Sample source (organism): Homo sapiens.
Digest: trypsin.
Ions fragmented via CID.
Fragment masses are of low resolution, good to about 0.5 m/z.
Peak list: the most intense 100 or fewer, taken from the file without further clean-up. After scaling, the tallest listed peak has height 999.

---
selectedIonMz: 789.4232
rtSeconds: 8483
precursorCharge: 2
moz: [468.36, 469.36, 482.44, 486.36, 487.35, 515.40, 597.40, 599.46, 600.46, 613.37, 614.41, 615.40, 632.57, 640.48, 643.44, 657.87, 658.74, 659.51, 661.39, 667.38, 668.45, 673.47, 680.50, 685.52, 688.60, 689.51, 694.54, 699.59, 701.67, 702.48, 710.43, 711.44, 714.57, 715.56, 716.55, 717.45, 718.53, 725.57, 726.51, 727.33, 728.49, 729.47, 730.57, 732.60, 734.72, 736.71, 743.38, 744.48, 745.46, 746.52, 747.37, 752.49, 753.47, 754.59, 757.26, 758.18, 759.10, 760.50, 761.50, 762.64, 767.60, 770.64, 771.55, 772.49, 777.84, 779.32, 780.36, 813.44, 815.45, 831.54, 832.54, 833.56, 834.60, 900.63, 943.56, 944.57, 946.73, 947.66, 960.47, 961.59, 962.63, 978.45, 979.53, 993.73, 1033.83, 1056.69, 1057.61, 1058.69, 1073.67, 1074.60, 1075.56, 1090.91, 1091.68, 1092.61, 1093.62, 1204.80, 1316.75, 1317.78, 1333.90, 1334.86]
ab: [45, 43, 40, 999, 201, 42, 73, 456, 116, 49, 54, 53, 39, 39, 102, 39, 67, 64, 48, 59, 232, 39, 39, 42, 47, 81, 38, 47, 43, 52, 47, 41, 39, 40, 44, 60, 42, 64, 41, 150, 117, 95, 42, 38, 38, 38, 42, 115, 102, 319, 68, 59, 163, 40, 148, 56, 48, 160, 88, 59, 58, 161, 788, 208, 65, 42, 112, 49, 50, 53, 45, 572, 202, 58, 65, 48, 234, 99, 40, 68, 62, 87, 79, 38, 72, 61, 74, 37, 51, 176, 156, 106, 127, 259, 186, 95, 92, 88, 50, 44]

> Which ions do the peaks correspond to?
mz,ion
468.36,y4-H2O
486.36,y4
487.35,y4 13C
599.46,y5
600.46,y5 13C
614.41,b6-H2O
717.45,a7
727.33,b7-H2O
745.46,b7
746.52,y6
747.37,y6 13C
780.36,p-H2O++
833.56,y7
834.60,y7 13C
946.73,y8
947.66,y8 13C
961.59,b9-H2O
979.53,b9
1073.67,y10-NH3
1074.60,b10-H2O
1092.61,b10
1093.62,b10 13C
1204.80,y11
1316.75,y12-NH3
1317.78,y12-NH3 13C

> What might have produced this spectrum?
MIENGSLSFLPTLR
Match confidence: firm, 99%